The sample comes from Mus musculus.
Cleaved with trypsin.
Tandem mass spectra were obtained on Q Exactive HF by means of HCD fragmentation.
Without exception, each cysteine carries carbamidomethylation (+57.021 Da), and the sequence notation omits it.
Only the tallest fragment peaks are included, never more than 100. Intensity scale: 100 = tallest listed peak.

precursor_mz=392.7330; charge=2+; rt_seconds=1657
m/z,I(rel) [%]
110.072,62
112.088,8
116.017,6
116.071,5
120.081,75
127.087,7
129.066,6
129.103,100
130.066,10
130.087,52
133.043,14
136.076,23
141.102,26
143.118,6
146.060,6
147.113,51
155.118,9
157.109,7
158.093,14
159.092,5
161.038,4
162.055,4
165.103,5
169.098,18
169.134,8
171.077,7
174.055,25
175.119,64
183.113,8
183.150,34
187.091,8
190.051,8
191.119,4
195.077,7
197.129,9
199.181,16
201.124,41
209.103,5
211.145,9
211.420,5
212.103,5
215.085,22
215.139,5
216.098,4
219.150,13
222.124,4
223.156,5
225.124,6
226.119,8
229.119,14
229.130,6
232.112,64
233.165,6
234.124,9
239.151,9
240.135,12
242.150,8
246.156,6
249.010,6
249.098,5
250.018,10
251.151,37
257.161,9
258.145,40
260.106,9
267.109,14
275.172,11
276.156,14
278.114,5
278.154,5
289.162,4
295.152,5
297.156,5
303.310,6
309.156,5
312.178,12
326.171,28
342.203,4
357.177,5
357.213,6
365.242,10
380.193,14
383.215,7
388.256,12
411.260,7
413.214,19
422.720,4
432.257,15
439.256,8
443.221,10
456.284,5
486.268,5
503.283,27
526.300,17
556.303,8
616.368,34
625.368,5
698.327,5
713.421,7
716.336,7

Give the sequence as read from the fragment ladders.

Neutral precursor mass: 783.451 Da, from m/z 392.7330 at charge 2+.

From a start of water plus a proton (19.018), the y ions read from the C-terminal end:
y1 147.113: +128.095 = K
y2 275.172: +128.059 = Q
y3 388.256: +113.084 = L/I
y4 503.283: +115.027 = D
y5 616.368: +113.085 = L/I
y6 713.421: +97.053 = P
Step from the last y ion to MH+: 71.04 = A

The spectrum is assigned to APLDIQK, calculated mass 783.449 Da. The steps do not tell L from I, so the letters chosen there are not shown by the ladders.

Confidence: 0.99
Explained peaks: 147.11 = y1 +K | 275.17 = y2 +Q | 388.26 = y3 +I | 503.28 = y4 +D | 616.37 = y5 +L | 713.42 = y6 +P | 357.21 = y6++ | 169.10 = b2 +AP | 129.10 = y1-H2O | 130.09 = y1-NH3 | 257.16 = y2-H2O | 258.15 = y2-NH3 | 141.10 = a2